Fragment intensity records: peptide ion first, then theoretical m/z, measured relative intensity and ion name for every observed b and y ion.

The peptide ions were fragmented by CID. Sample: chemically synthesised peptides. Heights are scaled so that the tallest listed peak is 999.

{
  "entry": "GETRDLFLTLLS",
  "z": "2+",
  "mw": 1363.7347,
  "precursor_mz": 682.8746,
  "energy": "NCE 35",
  "mz": [219.134,332.218,433.266,517.269,546.350,559.247,573.811,589.843,630.353,654.364,672.331,819.400,932.484,1033.531,1146.615],
  "intensity": [30,20,40,40,20,20,599,40,999,240,20,50,120,90,180],
  "label": ["y2","y3","y4","b9++","y5","b5","b10++","y10++","b11++","y11++","b6","b7","b8","b9","b10"]
}

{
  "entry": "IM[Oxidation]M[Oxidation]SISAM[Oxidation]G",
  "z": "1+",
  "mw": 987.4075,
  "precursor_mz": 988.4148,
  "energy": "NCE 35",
  "mz": [381.144,408.162,494.228,495.194,581.260,608.278,695.310,728.295,766.347,875.331,913.383],
  "intensity": [20,90,50,130,80,340,190,230,420,50,999],
  "label": ["y4","b3","y5","b4","y6","b5","b6","y7","b7","y8","b8"]
}

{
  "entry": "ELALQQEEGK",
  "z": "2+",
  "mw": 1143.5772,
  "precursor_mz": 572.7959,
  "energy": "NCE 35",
  "mz": [204.134,243.134,314.171,333.177,359.672,416.214,427.255,451.733,462.219,508.275,555.314,590.278,683.372,718.337,812.415,831.421,902.458,941.457,998.479],
  "intensity": [100,70,80,100,50,140,60,280,210,20,200,609,50,999,30,260,320,50,10],
  "label": ["y2","b2","b3","y3","y6++","y7++","b4","y8++","y4","y9++","b5","y5","b6","y6","b7","y7","y8","b8","b9"]
}